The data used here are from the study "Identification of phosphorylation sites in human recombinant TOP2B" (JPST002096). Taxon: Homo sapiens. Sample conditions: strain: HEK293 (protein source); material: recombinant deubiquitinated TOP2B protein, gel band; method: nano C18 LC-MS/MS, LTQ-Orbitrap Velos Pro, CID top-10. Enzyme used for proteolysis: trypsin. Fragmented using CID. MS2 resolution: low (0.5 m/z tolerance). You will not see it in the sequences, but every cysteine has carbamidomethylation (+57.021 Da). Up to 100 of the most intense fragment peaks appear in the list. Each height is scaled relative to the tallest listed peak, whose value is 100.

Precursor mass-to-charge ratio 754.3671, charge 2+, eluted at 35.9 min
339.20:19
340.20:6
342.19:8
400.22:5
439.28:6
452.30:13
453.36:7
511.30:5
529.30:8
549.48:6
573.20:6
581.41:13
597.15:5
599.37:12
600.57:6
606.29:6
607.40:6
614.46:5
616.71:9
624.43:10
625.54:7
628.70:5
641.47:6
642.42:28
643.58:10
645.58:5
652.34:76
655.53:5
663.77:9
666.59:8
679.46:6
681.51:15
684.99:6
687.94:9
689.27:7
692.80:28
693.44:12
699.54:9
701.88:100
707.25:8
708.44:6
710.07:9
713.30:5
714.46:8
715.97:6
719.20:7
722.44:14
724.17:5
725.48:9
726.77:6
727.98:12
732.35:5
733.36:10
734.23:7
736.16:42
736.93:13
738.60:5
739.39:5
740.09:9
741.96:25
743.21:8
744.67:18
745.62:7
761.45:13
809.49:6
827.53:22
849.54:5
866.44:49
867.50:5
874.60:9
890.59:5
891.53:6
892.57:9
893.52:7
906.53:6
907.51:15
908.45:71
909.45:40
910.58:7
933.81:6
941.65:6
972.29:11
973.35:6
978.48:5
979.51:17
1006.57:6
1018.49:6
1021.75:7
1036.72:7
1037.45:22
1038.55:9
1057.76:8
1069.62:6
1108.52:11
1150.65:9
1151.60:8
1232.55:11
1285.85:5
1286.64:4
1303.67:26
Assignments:
mz,ion
400.22,b4
439.28,y4
511.30,b5-H2O
529.30,b5
614.46,a6
624.43,b6-H2O
642.42,b6
643.58,b6 iso1
681.51,y6 or b7-H2O
699.54,b7
827.53,b8
866.44,y8
867.50,y8 iso1
941.65,b9
979.51,y9
1069.62,b10
1108.52,y10
1232.55,b11
1303.67,b12
Suggested sequence: GTIQELGQNQYAVS - fairly high
PTMs: none
Chemical formula: C64H102N18O24
Monoisotopic mass: 1506.7314 Da
Share of listed intensity explained: 21%
Taxon: Homo sapiens
Measured neutral mass: 1506.720 Da